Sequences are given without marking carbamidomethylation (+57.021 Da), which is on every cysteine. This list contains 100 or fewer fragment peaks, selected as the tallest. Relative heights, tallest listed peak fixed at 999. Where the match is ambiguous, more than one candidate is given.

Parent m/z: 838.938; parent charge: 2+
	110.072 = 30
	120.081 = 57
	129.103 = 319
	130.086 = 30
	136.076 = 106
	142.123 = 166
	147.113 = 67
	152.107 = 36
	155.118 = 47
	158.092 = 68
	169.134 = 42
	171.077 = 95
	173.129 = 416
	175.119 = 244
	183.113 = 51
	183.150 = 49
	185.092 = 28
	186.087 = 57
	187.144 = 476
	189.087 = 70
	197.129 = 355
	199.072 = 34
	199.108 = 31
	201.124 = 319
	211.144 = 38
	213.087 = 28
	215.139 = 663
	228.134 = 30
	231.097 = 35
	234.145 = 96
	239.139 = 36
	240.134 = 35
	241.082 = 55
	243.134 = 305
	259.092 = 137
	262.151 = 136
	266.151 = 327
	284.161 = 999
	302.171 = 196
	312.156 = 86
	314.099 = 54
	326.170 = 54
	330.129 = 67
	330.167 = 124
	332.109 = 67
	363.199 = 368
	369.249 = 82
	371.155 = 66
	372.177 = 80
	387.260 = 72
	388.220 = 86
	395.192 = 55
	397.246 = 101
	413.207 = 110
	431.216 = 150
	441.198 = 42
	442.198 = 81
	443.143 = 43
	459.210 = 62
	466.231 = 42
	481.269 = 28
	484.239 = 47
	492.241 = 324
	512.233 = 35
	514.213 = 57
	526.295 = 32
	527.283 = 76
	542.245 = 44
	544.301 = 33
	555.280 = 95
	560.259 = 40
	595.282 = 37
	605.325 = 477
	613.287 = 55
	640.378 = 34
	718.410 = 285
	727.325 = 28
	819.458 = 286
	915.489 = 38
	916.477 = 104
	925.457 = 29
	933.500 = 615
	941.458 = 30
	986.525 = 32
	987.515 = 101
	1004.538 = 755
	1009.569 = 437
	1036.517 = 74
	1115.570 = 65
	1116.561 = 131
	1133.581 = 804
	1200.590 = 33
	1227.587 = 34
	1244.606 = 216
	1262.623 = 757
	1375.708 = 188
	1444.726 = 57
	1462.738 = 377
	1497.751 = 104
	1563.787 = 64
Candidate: ITSLEEANTILETSR - very high, 99%
Modifications: none; Formula: C70H121N19O28; Neutral mass: 1675.861 Da
Fragment ions:
- 175.119: y1
- 262.151: y2
- 363.199: y3
- 492.241: y4
- 605.325: y5
- 718.410: y6
- 819.458: y7
- 933.500: y8
- 1004.538: y9
- 1133.581: y10
- 1262.623: y11
- 1375.708: y12
- 1462.738: y13
- 1563.787: y14
- 215.139: b2
- 302.171: b3
- 544.301: b5
- 158.092: y1-NH3
- 915.489: y8-H2O
- 916.477: y8-NH3
- 986.525: y9-H2O
- 987.515: y9-NH3
- 1115.570: y10-H2O
- 1116.561: y10-NH3
- 1244.606: y11-H2O
- 1444.726: y13-H2O
- 197.129: b2-H2O
- 284.161: b3-H2O
- 397.246: b4-H2O
- 941.458: b9-H2O
- 187.144: a2
- 171.077: int(TS-H2O)
- 173.129: int(SL-CO)
- 183.113: int(SL-H2O)
- 186.087: int(AN)
- 189.087: int(TS)
- 201.124: int(SL)
- 213.087: int(ET-H2O)
- 231.097: int(ET)
- 241.082: int(EE-H2O)
- 243.134: int(LE)
- 259.092: int(EE)
- 312.156: int(SLE-H2O)
- 330.129: int(EEA)
- 330.167: int(SLE)
- 372.177: int(LEE)
- 431.216: int(TSLE)
- 459.210: int(SLEE)

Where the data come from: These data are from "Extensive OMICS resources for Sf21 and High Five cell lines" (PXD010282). Organisms in this study: Spodoptera frugiperda and Trichoplusia ni. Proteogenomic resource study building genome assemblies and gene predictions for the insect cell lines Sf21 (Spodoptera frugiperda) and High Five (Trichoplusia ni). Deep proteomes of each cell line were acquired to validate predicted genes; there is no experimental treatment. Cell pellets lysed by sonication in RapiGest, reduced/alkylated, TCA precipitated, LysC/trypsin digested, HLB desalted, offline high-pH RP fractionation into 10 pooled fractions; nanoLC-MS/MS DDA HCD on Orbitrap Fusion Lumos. Conditions of this sample: strain: Sf21; material: cells; extract: tryptic peptides, high pH reversed-phase prefractionated; method: MaxQuant Andromeda peak list, HCD FTMS. Digestion enzyme: trypsin. Multiply charged fragments may be listed at their singly charged m/z, since the data were charge-deconvoluted.